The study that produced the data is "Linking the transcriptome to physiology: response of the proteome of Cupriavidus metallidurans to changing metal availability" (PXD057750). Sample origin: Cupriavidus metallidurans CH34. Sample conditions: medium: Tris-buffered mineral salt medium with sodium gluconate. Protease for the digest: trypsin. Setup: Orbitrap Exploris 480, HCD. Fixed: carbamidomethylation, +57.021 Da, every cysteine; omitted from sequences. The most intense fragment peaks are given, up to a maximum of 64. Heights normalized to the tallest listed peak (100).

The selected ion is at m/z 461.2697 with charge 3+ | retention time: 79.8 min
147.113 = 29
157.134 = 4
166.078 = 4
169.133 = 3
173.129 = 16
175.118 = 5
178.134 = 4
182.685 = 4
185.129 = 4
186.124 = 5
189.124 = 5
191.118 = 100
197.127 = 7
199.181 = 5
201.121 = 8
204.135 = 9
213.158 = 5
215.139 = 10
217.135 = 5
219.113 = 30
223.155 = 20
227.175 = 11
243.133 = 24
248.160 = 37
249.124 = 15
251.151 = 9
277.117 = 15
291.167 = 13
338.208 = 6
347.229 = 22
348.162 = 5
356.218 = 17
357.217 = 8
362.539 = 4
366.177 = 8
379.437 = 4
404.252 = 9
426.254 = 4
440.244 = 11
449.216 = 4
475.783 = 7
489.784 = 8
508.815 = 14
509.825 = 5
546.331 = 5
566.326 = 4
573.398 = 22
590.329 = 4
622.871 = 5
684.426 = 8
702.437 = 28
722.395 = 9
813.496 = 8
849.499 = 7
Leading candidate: HIDLRPFVLSGK
Certainty: 99%
Not ruled out: none found
PTMs: none
Molecular formula: C64H104N18O16
Theoretical neutral mass: 1380.7878 Da
Precursor mass error: -0.4 ppm
Share of listed intensity explained: 24%
Cleavages seen: 8 of 11
Protein: Circularly permuted ATP-grasp type 2 domain-containing protein (Rmet_1047, Q1LPJ3)
Residues: 443-454
Organism: Cupriavidus metallidurans
Order taken from the database: L4-F7
Fragment annotation: 147.113 -> y1 +K | 204.135 -> y2 +G | 291.167 -> y3 +S | 404.252 -> y4 +L | 508.815 -> y9^2+ | 566.326 -> y10^2+ +D | 622.871 -> y11^2+ +I | 251.151 -> b2 +HI | 366.177 -> b3 +D | 440.244 -> b7^2+ | 489.784 -> b8^2+ +V | 546.331 -> b9^2+ +L | 186.124 -> y2-H2O | 348.162 -> b3-H2O | 223.155 -> a2